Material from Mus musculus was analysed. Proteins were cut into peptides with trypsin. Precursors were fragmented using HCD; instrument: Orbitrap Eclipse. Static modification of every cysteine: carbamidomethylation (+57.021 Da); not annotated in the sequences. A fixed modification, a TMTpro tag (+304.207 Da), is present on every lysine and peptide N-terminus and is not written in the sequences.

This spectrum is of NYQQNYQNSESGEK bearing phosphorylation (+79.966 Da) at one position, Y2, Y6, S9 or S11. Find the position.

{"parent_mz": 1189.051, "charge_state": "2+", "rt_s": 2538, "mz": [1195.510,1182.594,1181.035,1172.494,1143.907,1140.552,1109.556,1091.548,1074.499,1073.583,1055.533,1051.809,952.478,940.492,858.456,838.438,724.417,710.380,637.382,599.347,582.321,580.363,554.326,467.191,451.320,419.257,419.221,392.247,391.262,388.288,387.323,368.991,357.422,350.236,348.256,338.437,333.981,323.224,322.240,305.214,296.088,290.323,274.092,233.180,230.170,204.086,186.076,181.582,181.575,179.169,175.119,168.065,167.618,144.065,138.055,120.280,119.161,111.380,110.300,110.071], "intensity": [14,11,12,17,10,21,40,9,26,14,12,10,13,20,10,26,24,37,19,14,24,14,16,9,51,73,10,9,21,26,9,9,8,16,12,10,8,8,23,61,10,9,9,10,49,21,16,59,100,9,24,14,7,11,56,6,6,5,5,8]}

It sits on Y6: NYQQNY[+79.9663]QNSESGEK. It is Y6, and not S9, that fits y(6) at 940.492, y(8) at 1182.594 and b(6) at 1195.510. The ion evidence from b(2) at 582.321, b(3) at 710.380 and b(4) at 838.438 matches a modified Y6 and not a modification on Y2. Checked against y(4) at 724.417, y(6) at 940.492 and b(6) at 1195.510: Y6 fits, no fit for S11.

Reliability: secure
Assigned peaks: 305.214 cleaved tag, 391.262 a(1), 419.257 b(1), 451.320 y(1), 554.326 a(2), 580.363 y(2), 582.321 b(2), 637.382 y(3), 710.380 b(3), 724.417 y(4), 838.438 b(4), 940.492 y(6), 952.478 b(5), 1182.594 y(8), 1195.510 b(6)